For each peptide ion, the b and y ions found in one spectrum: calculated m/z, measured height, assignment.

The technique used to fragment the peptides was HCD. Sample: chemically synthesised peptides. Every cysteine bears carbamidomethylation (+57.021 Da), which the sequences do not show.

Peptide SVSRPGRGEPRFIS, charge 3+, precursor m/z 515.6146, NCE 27
mz: 106.0499, int: 14 y(1)
mz: 187.1077, int: 14 b(2)
mz: 370.7117, int: 29 b(7)++
mz: 463.7438, int: 100 b(9)++
mz: 558.3015, int: 43 y(10)++
mz: 619.3562, int: 71 y(5)

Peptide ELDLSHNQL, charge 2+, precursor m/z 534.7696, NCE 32
mz: 132.1019, int: 100 y(1)
mz: 243.1339, int: 41 b(2)
mz: 511.2623, int: 34 y(4)
mz: 598.2944, int: 48 y(5)
mz: 711.3784, int: 24 y(6)
mz: 809.3788, int: 47 b(7)
mz: 826.4053, int: 97 y(7)
mz: 937.4374, int: 16 b(8)

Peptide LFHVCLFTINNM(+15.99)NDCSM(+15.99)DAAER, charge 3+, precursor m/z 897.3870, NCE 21
mz: 175.1190, int: 26 y(1)
mz: 304.1616, int: 42 y(2)
mz: 375.1987, int: 43 y(3)
mz: 446.2358, int: 9 y(4)
mz: 478.1840, int: 8 y(8)++
mz: 561.2627, int: 24 y(5)
mz: 566.3046, int: 9 b(9)++
mz: 623.3260, int: 20 b(10)++
mz: 666.2367, int: 40 y(11)++
mz: 680.3475, int: 12 b(11)++
mz: 708.2981, int: 9 y(6)
mz: 723.2581, int: 67 y(12)++
mz: 753.8652, int: 79 b(12)++
mz: 770.4018, int: 28 b(6)
mz: 780.2796, int: 100 y(13)++
mz: 795.3301, int: 43 y(7)
mz: 810.8867, int: 22 b(13)++
mz: 836.8217, int: 21 y(14)++
mz: 868.4001, int: 43 b(14)++
mz: 887.3455, int: 31 y(15)++
mz: 917.4702, int: 49 b(7)
mz: 948.4155, int: 12 b(15)++
mz: 955.3608, int: 34 y(8)
mz: 960.8797, int: 13 y(16)++
mz: 1018.5179, int: 36 b(8)
mz: 1070.3877, int: 39 y(9)
mz: 1131.6019, int: 44 b(9)
mz: 1158.4812, int: 33 b(19)++
mz: 1184.4307, int: 58 y(10)
mz: 1193.9998, int: 9 b(20)++
mz: 1245.6449, int: 35 b(10)
mz: 1258.5211, int: 25 b(21)++
mz: 1445.5090, int: 8 y(12)
mz: 1559.5519, int: 12 y(13)

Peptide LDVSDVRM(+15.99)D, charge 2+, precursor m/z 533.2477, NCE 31
mz: 229.1183, int: 76 b(2)
mz: 281.0802, int: 2 y(2)
mz: 328.1867, int: 10 b(3)
mz: 415.2187, int: 4 b(4)
mz: 419.1922, int: 7 y(7)++
mz: 437.1813, int: 13 y(3)
mz: 536.2497, int: 46 y(4)
mz: 651.2767, int: 38 y(5)
mz: 738.3087, int: 100 y(6)
mz: 785.4152, int: 2 b(7)
mz: 837.3771, int: 60 y(7)
mz: 952.4041, int: 39 y(8)

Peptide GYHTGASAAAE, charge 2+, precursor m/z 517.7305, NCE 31
mz: 148.0604, int: 100 y(1)
mz: 219.0975, int: 76 y(2)
mz: 290.1347, int: 4 y(3)
mz: 358.1510, int: 11 b(3)
mz: 373.1668, int: 13 b(8)++
mz: 408.6854, int: 11 b(9)++
mz: 459.1987, int: 8 b(4)
mz: 516.2201, int: 4 b(5)
mz: 587.2573, int: 17 b(6)
mz: 674.2892, int: 11 b(7)
mz: 745.3264, int: 41 b(8)
mz: 816.3635, int: 85 b(9)
mz: 887.4006, int: 28 b(10)

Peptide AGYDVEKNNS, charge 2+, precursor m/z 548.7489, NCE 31
mz: 106.0499, int: 15 y(1)
mz: 129.0659, int: 22 b(2)
mz: 220.0928, int: 12 y(2)
mz: 292.1292, int: 32 b(3)
mz: 334.1357, int: 13 y(3)
mz: 407.1561, int: 72 b(4)
mz: 462.2307, int: 49 y(4)
mz: 484.7196, int: 10 y(8)++
mz: 496.2276, int: 8 b(9)++
mz: 506.2245, int: 19 b(5)
mz: 591.2733, int: 85 y(5)
mz: 635.2672, int: 4 b(6)
mz: 690.3417, int: 65 y(6)
mz: 763.3621, int: 5 b(7)
mz: 805.3687, int: 100 y(7)
mz: 877.4050, int: 16 b(8)
mz: 968.4319, int: 10 y(8)
mz: 991.4479, int: 6 b(9)
mz: 1025.4534, int: 9 y(9)

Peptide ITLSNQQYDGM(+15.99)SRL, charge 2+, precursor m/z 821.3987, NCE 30
mz: 215.1390, int: 70 b(2)
mz: 288.2030, int: 10 y(2)
mz: 328.2231, int: 5 b(3)
mz: 375.2350, int: 26 y(3)
mz: 415.2551, int: 12 b(4)
mz: 429.1947, int: 2 y(7)++
mz: 522.2704, int: 6 y(4)
mz: 529.2980, int: 14 b(5)
mz: 557.2533, int: 6 y(9)++
mz: 579.2919, int: 73 y(5)
mz: 614.2748, int: 8 y(10)++
mz: 657.3566, int: 12 b(6)
mz: 657.7908, int: 8 y(11)++
mz: 694.3188, int: 74 y(6)
mz: 714.3328, int: 20 y(12)++
mz: 755.8514, int: 9 b(13)++
mz: 764.8566, int: 8 y(13)++
mz: 785.4152, int: 7 b(7)
mz: 857.3822, int: 100 y(7)
mz: 948.4785, int: 2 b(8)
mz: 985.4407, int: 78 y(8)
mz: 1063.5055, int: 2 b(9)
mz: 1113.4994, int: 34 y(9)
mz: 1227.5422, int: 42 y(10)
mz: 1314.5743, int: 58 y(11)
mz: 1427.6583, int: 19 y(12)
mz: 1528.7061, int: 5 y(13)

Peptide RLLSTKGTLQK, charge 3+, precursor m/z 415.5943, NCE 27
mz: 147.1128, int: 35 y(1)
mz: 270.1924, int: 10 b(2)
mz: 273.6659, int: 1 y(5)++
mz: 275.1714, int: 9 y(2)
mz: 337.7134, int: 13 y(6)++
mz: 350.2292, int: 3 b(6)++
mz: 378.7400, int: 8 b(7)++
mz: 383.2765, int: 28 b(3)
mz: 388.2554, int: 11 y(3)
mz: 429.2638, int: 16 b(8)++
mz: 431.7533, int: 3 y(8)++
mz: 470.3085, int: 31 b(4)
mz: 485.8058, int: 23 b(9)++
mz: 488.2953, int: 2 y(9)++
mz: 489.3031, int: 10 y(4)
mz: 546.3246, int: 100 y(5)
mz: 549.8351, int: 19 b(10)++
mz: 571.3562, int: 66 b(5)
mz: 674.4196, int: 13 y(6)
mz: 699.4512, int: 9 b(6)
mz: 756.4727, int: 2 b(7)
mz: 775.4672, int: 3 y(7)
mz: 857.5203, int: 2 b(8)
mz: 862.4993, int: 2 y(8)
mz: 970.6044, int: 2 b(9)

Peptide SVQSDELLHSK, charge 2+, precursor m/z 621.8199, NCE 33
mz: 147.1128, int: 10 y(1)
mz: 187.1077, int: 49 b(2)
mz: 234.1448, int: 42 y(2)
mz: 315.1663, int: 17 b(3)
mz: 363.7109, int: 2 y(6)++
mz: 371.2037, int: 93 y(3)
mz: 402.1983, int: 3 b(4)
mz: 421.2243, int: 2 y(7)++
mz: 464.7404, int: 3 y(8)++
mz: 484.2878, int: 40 y(4)
mz: 517.2253, int: 1 b(5)
mz: 528.7697, int: 12 y(9)++
mz: 578.3038, int: 2 y(10)++
mz: 597.3719, int: 25 y(5)
mz: 646.2679, int: 2 b(6)
mz: 726.4145, int: 24 y(6)
mz: 759.3519, int: 2 b(7)
mz: 841.4414, int: 30 y(7)
mz: 928.4734, int: 100 y(8)
mz: 1009.4949, int: 2 b(9)
mz: 1056.5320, int: 42 y(9)

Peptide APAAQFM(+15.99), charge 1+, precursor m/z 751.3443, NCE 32
mz: 166.0532, int: 60 y(1)
mz: 169.0972, int: 52 b(2)
mz: 240.1343, int: 85 b(3)
mz: 311.1714, int: 61 b(4)
mz: 313.1216, int: 98 y(2)
mz: 439.2299, int: 100 b(5)
mz: 441.1802, int: 13 y(3)
mz: 512.2173, int: 17 y(4)
mz: 586.2984, int: 44 b(6)
mz: 680.3073, int: 20 y(6)

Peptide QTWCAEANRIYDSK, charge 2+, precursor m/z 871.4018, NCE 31
mz: 147.1128, int: 18 y(1)
mz: 230.1135, int: 25 b(2)
mz: 234.1448, int: 100 y(2)
mz: 349.1718, int: 25 y(3)
mz: 416.1928, int: 18 b(3)
mz: 512.2351, int: 24 y(4)
mz: 576.2235, int: 4 b(4)
mz: 583.7936, int: 2 y(10)++
mz: 625.3192, int: 7 y(5)
mz: 663.8090, int: 11 y(11)++
mz: 756.8486, int: 40 y(12)++
mz: 781.4203, int: 7 y(6)
mz: 798.3490, int: 11 b(13)++
mz: 807.3725, int: 15 y(13)++
mz: 895.4632, int: 13 y(7)
mz: 966.5003, int: 29 y(8)
mz: 1095.5430, int: 31 y(9)
mz: 1117.4844, int: 5 b(9)
mz: 1166.5801, int: 40 y(10)
mz: 1230.5684, int: 7 b(10)
mz: 1326.6107, int: 40 y(11)
mz: 1393.6317, int: 7 b(11)
mz: 1508.6587, int: 25 b(12)
mz: 1512.6899, int: 18 y(12)

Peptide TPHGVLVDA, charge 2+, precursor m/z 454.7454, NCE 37
mz: 199.1077, int: 4 b(2)
mz: 205.0819, int: 100 y(2)
mz: 246.6319, int: 1 b(5)++
mz: 303.1739, int: 3 b(6)++
mz: 304.1503, int: 3 y(3)
mz: 336.1666, int: 18 b(3)
mz: 393.1881, int: 25 b(4)
mz: 492.2565, int: 52 b(5)
mz: 516.3028, int: 4 y(5)
mz: 573.3243, int: 2 y(6)
mz: 605.3406, int: 65 b(6)
mz: 704.4090, int: 6 b(7)
mz: 819.4359, int: 3 b(8)